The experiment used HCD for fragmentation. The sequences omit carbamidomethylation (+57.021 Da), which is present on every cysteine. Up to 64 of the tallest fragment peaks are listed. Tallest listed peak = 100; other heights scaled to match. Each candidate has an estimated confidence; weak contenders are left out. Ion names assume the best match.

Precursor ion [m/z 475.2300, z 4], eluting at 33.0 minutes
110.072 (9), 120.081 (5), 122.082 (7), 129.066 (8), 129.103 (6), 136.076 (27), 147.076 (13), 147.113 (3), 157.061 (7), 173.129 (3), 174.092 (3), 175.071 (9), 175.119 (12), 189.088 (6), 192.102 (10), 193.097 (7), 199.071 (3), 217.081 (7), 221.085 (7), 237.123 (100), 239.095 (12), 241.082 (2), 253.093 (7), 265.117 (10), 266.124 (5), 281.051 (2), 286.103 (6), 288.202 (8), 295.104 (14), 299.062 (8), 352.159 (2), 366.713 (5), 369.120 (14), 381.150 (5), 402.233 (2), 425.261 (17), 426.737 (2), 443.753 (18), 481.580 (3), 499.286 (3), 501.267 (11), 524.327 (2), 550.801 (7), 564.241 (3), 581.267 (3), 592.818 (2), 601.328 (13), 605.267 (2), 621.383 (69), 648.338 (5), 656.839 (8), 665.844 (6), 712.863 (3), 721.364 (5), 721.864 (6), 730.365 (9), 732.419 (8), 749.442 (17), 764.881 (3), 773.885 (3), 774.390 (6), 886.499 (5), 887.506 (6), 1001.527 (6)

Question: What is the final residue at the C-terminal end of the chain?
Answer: Arginine, written R.

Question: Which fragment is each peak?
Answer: y(1) +R at 175.12, y(2) +L at 288.20, y(3) +H at 425.26, y(4) +V at 524.33, y(5) +P at 621.38, y(6) +Q at 749.44, y(7) +H at 886.50, y(7)(2+) at 443.75, y(8) +D at 1001.53, y(8)(2+) at 501.27, y(9)(2+) +V at 550.80, y(10)(2+) +T at 601.33, y(11)(2+) +E at 665.84, y(12)(2+) +E at 730.37, y(13)(2+) +S at 773.89, b(2) +TY at 265.12, y(6)-NH3 at 732.42, y(6)-NH3(2+) at 366.71, y(10)-NH3(2+) at 592.82, y(11)-H2O(2+) at 656.84, y(12)-H2O(2+) at 721.36, y(13)-H2O(2+) at 764.88, a(2) at 237.12, internal SS-CO at 147.08, internal SS-H2O at 157.06, internal SS at 175.07, internal SE-CO at 189.09, internal SE-H2O at 199.07, internal SE at 217.08, internal DH at 253.09, internal HQ at 266.12, internal VDH at 352.16, internal DHQ at 381.15, imm H at 110.07, imm Y at 136.08, y(12)-H2O(2+) M+1 at 721.86, y(7) M+1 at 887.51

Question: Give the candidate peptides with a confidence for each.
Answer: TYSSEETVDHQPVHLR - 0.99

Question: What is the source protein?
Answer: Ras-like protein family member 12 (RASL12, Q9NYN1), residues 56 to 71.

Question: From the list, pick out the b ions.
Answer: b2.

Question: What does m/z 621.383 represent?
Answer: The ion at m/z 621.383 is y(5), corresponding to the last 5 residues (PVHLR), charge 1+.